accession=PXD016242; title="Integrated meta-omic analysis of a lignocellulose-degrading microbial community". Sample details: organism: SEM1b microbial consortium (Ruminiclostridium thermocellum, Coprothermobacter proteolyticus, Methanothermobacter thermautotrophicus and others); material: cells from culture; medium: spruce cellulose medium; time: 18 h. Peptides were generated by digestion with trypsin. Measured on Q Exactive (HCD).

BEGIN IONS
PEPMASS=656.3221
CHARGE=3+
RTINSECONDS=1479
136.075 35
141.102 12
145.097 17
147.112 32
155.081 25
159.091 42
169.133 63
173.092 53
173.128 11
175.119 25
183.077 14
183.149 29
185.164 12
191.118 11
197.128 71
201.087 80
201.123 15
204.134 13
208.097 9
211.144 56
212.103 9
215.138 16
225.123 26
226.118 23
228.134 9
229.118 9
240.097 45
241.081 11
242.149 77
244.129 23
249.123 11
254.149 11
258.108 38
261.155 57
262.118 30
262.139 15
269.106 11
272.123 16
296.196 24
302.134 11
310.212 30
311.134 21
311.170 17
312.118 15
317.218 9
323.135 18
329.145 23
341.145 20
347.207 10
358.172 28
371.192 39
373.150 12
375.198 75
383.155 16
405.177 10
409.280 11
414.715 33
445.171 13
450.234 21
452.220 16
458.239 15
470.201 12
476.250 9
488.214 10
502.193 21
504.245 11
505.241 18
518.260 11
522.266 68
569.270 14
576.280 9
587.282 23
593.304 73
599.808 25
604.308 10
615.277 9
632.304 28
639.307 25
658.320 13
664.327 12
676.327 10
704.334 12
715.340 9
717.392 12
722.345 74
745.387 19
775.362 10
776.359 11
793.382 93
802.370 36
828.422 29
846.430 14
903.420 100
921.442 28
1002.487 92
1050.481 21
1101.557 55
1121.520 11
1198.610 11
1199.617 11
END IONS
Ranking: {"LQEFGGLTAEQAEAFNNK": "99%"}
Theoretical neutral mass: 1965.9432 Da; Share of listed intensity explained: 40%; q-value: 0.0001; Neutral mass: 1965.944 Da; Residues whose order the peaks leave open: L1-Q2
Labelled peaks: 147.112 -> y1, 261.155 -> y2, 375.198 -> y3, 522.266 -> y4, 593.304 -> y5, 722.345 -> y6, 793.382 -> y7, 921.442 -> y8, 1050.481 -> y9, 1121.520 -> y10, 242.149 -> b2, 371.192 -> b3, 518.260 -> b4, 632.304 -> b6, 745.387 -> b7, 846.430 -> b8, 244.129 -> y2-NH3, 358.172 -> y3-NH3, 505.241 -> y4-NH3, 576.280 -> y5-NH3, 704.334 -> y6-H2O, 776.359 -> y7-NH3, 452.220 -> y8-H2O++, 225.123 -> b2-NH3, 615.277 -> b6-NH3, 828.422 -> b8-H2O, 604.308 -> a6, 717.392 -> a7, 228.134 -> int GGL, 262.118 -> int FGG, 272.123 -> int AEA, 302.134 -> int TAE, 311.134 -> int AEQ-H2O, 329.145 -> int AEQ, 405.177 -> int QEF